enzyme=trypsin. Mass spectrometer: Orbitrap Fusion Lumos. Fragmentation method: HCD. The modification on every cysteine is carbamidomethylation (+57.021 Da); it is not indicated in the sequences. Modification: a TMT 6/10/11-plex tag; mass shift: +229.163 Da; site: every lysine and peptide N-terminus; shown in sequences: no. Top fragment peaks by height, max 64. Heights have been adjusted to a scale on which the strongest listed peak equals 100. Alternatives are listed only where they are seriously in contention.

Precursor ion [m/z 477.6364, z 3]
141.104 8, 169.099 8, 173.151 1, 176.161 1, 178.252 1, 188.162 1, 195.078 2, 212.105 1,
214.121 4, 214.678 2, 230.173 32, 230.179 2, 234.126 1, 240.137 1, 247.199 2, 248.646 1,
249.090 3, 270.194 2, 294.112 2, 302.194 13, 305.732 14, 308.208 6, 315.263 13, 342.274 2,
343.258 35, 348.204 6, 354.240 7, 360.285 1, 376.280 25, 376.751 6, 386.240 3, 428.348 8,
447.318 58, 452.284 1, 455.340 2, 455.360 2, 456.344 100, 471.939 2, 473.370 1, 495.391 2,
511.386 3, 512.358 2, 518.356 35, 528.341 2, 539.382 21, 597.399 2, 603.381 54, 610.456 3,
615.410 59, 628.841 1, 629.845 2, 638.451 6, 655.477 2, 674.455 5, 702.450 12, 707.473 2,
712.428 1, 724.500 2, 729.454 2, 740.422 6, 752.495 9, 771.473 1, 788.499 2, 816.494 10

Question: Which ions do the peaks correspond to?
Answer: 376.280 y1 +K; 447.318 y2 +A; 518.356 y3 +A; 615.410 y4 +P; 308.208 y4++; 729.454 y5 +N; 343.258 b1 +I; 456.344 b2 +I; 603.381 b3 +M(+15.99); 702.450 b4 +V; 816.494 b5 +N; 597.399 y4-H2O; 712.428 y5-NH3; 539.382 b3-CH4SO; 638.451 b4-CH4SO; 752.495 b5-CH4SO; 315.263 a1; 428.348 a2; 674.455 a4; 788.499 a5; 141.104 int. PA-CO; 169.099 int. PA; 212.105 int. NP; 214.121 int. VN; 240.137 int. PAA; 230.173 whole tag

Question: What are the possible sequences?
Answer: IIM(+15.99)VNPAAK
Reliability: firm, 99%

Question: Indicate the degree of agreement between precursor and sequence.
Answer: m/z (calc) = 477.6317; error = +9.9 ppm.